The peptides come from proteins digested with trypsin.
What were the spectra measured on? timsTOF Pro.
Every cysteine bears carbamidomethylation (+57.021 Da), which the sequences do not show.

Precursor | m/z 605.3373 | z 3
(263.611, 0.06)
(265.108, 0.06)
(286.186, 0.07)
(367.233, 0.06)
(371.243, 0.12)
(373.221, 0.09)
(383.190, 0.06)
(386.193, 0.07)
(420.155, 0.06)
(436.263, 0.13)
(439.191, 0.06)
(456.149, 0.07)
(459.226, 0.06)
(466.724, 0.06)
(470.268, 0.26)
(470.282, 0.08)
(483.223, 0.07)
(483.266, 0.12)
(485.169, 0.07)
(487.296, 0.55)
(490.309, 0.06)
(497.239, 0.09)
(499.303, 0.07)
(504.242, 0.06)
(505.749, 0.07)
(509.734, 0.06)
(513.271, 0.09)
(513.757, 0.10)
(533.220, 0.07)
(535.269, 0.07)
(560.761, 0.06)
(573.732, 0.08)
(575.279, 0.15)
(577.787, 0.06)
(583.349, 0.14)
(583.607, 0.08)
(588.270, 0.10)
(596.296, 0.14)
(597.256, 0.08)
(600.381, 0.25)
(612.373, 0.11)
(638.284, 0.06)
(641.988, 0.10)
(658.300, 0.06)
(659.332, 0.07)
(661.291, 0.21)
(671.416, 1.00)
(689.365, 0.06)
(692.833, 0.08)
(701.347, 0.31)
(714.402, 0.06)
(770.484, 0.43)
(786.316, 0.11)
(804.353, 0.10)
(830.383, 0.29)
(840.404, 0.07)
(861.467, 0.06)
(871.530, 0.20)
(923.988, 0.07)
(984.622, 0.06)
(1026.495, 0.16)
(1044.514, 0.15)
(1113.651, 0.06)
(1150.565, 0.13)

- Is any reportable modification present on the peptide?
  No, there is none to report.

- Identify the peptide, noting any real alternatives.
  NSEKEIELTVALPSKR
Confidence: secure, 99%

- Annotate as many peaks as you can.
  y6 671.42, y4 487.30, y7 770.48, b6 701.35, b7 830.38, y4-17 470.27, y5 600.38, y8 871.53, b9-18 1026.50, b9 1044.51, y5-17 583.35, y8(2+) 436.26, b9-18(2+) 513.76, y3-17 373.22, y2-17 286.19, y9 984.62, y10 1113.65

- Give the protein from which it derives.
  Vitellogenin-like (LOC113039913, A0A6P6J7D4, Carassius auratus), residues 1289 to 1304; number of other genes with the same peptide: 11.

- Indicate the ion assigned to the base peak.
  m/z 671.416, ion y6, the last 6 residues (ALPSKR), charge 1+.